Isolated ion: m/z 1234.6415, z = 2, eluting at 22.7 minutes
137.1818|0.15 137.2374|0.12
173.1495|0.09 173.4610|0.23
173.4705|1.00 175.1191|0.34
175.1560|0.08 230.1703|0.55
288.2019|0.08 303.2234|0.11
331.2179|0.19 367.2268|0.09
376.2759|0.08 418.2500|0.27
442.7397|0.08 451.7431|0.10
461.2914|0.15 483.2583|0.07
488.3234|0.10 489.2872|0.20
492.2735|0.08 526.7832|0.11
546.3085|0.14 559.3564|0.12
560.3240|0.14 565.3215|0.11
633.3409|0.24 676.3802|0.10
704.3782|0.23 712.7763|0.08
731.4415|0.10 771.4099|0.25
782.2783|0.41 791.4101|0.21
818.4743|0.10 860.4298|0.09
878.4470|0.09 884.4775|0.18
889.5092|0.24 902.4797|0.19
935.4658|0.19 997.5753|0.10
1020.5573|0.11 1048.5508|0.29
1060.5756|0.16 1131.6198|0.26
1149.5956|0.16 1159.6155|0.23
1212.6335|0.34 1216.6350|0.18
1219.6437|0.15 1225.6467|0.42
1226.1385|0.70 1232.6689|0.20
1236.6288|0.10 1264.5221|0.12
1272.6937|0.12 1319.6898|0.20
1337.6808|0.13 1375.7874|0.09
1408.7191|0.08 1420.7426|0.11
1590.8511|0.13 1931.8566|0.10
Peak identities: 175.1191 y1 +R | 288.2019 y2 +L | 488.3234 y4 +VT | 559.3564 y5 +A | 731.4415 y7 +AT | 818.4743 y8 +S | 889.5092 y9 +A | 1060.5756 y11 +GN | 1131.6198 y12 +A | 1232.6689 y13 +T | 1319.6898 y14 +S | 1420.7426 y15 +T | 1590.8511 y17 +GL | 331.2179 b1 +[+229.1629]-T | 418.2500 b2 +S | 489.2872 b3 +A | 546.3085 b4 +G | 633.3409 b5 +S | 704.3782 b6 +A | 791.4101 b7 +S | 878.4470 b8 +S | 935.4658 b9 +G | 1048.5508 b10 +L | 1149.5956 b11 +T | 1236.6288 b12 +S | 1337.6808 b13 +T | 1408.7191 b14 +A | 860.4298 b8-H2O | 303.2234 a1 | 461.2914 a3 | 676.3802 a6 | 1020.5573 a10 | 1225.6467 precursor-H2O^2 | 1226.1385 precursor-NH3^2 | 230.1703 whole tag
Sequence: [+229.1629]-TSAGSASSGLTSTAGNASATAVTLR, 0.99
Calculated monoisotopic mass: 2467.2717 Da | Mass error: -1.3 ppm | Bonds covered: 21 of 24 | Protein: Putative TATA binding protein interacting protein (CTHT_0027780, G0S784) | Protein's organism: Chaetomium thermophilum | Residues the ladder does not order: G15-N16, A19-T20, V22-T23

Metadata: Biological source: Thermochaetoides thermophila. Experimental condition: strain: CGMCC 3.17990; material: mycelium; medium: CCM medium; time: 3 days growth; temperature: 30, 50 and 55 °C mixed in one TMT set; fraction: 4. Proteolysis was carried out with trypsin. Instrument and fragmentation method: Q Exactive Plus, HCD.